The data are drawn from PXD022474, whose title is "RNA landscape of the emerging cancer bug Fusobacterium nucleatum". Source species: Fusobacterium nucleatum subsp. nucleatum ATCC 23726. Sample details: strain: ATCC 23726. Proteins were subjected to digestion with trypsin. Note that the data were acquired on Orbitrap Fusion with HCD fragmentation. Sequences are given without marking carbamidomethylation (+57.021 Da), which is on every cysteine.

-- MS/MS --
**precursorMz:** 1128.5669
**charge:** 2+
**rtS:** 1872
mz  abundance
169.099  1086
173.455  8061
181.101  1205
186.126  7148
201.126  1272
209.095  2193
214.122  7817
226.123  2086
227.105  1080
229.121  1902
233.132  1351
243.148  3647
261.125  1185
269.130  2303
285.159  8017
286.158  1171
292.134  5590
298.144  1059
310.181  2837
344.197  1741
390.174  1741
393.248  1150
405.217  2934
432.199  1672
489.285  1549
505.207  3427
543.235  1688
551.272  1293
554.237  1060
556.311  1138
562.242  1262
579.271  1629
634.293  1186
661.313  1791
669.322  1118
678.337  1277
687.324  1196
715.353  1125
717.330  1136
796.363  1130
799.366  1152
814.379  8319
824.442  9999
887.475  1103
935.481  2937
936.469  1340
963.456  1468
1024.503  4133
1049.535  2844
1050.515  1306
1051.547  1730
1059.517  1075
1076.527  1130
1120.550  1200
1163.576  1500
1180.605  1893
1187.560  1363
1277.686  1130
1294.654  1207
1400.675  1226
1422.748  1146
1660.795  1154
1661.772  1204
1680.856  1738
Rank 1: NKTVEDFEIEVQPGNYFVK
Conf.: high, 99%
Mods: none; Formula: C103H154N24O33; Monoisotopic mass: 2255.1110 Da; Mass error: +3.6 ppm; Share of listed intensity explained: 23%; Backbone bonds with an ion: 10 of 18; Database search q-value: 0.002; Source protein: YARHG domain-containing protein (HMPREF0397_1238, D5RDF3); Taxon: Fusobacterium nucleatum; Neutral mass: 2255.119 Da
Ions assigned:
824.442 → y7
243.148 → b2
226.123 → b2-17
1180.605 → y10
344.197 → b3
1051.547 → y9
1163.576 → y10-17
963.456 → b8
1187.560 → b10-18
687.324 → b6
393.248 → y3
1422.748 → y12
556.311 → y4
1076.527 → b9
669.322 → b6-18
1059.517 → b9-17